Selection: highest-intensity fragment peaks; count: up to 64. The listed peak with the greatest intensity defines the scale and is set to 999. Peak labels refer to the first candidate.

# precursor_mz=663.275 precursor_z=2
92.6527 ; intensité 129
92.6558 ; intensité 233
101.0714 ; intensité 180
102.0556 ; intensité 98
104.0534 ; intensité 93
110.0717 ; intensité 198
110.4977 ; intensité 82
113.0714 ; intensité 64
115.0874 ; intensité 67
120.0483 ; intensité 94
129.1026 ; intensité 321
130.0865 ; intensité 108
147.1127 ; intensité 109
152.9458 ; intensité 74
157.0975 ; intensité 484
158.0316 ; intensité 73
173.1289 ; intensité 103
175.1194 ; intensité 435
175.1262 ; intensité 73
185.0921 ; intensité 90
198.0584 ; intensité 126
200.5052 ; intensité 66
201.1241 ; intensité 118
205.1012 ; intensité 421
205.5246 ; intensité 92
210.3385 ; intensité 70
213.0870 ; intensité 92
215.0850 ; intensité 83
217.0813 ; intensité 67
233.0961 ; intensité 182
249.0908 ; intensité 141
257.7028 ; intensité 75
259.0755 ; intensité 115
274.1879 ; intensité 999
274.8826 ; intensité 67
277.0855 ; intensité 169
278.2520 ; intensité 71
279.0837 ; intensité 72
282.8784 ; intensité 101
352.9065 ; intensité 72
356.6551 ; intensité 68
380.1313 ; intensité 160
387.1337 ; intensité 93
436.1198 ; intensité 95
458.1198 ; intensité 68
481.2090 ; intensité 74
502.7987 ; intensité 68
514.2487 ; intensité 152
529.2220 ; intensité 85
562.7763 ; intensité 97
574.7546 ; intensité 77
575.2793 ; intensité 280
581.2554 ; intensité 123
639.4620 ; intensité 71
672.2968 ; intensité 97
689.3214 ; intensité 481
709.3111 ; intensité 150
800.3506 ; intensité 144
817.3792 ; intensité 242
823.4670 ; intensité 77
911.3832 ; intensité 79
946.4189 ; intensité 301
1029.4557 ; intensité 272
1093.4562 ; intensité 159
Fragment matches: 274.1879 [y_2], 689.3214 [y_6], 175.1194 [y_1], 205.1012 [a_2], 946.4189 [y_8], 575.2793 [y_5], 1029.4557 [y_9-CH4SO], 817.3792 [y_7], 233.0961 [b_2], 101.0714 [imm(Q)], 277.0855 [int. M[Oxidation]E], 380.1313 [b_3], 1093.4562 [y_9], 800.3506 [y_7-NH3], 249.0908 [int. M[Oxidation]E-CO], 259.0755 [int. M[Oxidation]E-H2O], 102.0556 [imm(E)], 672.2968 [y_6-NH3], 104.0534 [imm(M)], 215.0850 [b_2-H2O], 279.0837 [int. MM[Oxidation]]
Likeliest peptide: TMM[Oxidation]EQNGEDVR
ID confidence: confident
Calculated mass: 1324.5388 Da; Organism: Sparus aurata; Measured neutral mass: 1324.535 Da

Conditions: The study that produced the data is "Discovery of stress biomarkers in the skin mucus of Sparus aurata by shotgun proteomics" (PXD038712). This sample is of Sparus aurata origin. The sample: material: skin mucus; treatment: hypoxia. Protein cleavage by trypsin. Instrument for these spectra: Q Exactive.